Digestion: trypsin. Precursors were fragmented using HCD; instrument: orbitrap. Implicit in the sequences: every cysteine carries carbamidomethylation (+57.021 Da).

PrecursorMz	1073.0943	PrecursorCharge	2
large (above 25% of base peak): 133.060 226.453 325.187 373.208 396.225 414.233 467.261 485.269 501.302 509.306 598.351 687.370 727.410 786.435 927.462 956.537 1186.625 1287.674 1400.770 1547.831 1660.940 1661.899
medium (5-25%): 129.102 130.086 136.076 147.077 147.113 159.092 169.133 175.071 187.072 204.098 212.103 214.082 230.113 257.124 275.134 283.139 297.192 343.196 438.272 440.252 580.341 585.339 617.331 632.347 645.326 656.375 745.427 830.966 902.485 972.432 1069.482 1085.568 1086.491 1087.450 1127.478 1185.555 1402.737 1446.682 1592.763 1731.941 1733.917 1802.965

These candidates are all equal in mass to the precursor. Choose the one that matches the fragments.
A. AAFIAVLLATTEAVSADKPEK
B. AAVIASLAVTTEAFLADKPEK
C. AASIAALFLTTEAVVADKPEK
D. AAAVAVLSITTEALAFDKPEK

Answer C: AASIAALFLTTEAVVADKPEK.

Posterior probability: 99%
Peak labels: 147.113 = y1 | 373.208 = y3 | 501.302 = y4 | 687.370 = y6 | 786.435 = y7 | 956.537 = y9 | 1085.568 = y10 | 1186.625 = y11 | 1287.674 = y12 | 1400.770 = y13 | 1547.831 = y14 | 830.966 = y15++ | 1731.941 = y16 | 1802.965 = y17 | 230.113 = b3 | 343.196 = b4 | 414.233 = b5 | 485.269 = b6 | 598.351 = b7 | 745.427 = b8 | 129.102 = y1-H2O | 130.086 = y1-NH3 | 212.103 = b3-H2O | 325.187 = b4-H2O | 396.225 = b5-H2O | 467.261 = b6-H2O | 580.341 = b7-H2O | 727.410 = b8-H2O | 187.072 = int(AD)